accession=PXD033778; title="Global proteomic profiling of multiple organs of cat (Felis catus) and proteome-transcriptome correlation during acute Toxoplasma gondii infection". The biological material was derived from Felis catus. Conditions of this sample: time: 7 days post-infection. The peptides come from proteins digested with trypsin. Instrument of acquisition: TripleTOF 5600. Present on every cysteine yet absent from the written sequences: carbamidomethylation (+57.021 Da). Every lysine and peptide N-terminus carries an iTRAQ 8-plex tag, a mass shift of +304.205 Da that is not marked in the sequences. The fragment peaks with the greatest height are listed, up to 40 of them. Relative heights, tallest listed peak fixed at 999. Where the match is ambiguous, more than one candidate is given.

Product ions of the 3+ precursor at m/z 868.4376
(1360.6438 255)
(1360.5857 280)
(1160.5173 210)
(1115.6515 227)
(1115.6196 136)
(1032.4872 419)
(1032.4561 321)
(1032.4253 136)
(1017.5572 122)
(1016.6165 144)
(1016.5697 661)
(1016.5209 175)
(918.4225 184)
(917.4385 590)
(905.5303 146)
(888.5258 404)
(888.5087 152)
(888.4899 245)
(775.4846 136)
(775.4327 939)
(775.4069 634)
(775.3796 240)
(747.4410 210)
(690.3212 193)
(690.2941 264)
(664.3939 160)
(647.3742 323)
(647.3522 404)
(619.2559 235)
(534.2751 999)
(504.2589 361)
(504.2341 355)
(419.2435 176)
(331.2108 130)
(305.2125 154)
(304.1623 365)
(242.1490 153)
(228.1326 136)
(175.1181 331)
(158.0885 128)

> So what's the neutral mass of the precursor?
2602.291 Da, where the mass equals 3 times (m/z − 1.00728).

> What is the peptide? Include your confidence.
#1 NDLQLQVQAEQDNLADAEER - 99%

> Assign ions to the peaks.
y1 175.12, y2 304.16, y4 504.23, y5 619.26, y6 690.29, y8 917.44, y9 1032.46, y10 1160.52, y12 1360.59, b2 534.28, b3 647.37, b4 775.43, b5 888.51, b6 1016.57, b7 1115.65, internal-QV 228.13, internal-LQ 242.15, intact tag 305.21

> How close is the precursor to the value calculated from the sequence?
The theoretical value, m/z 868.4332, yields a relative error of +5.1 ppm.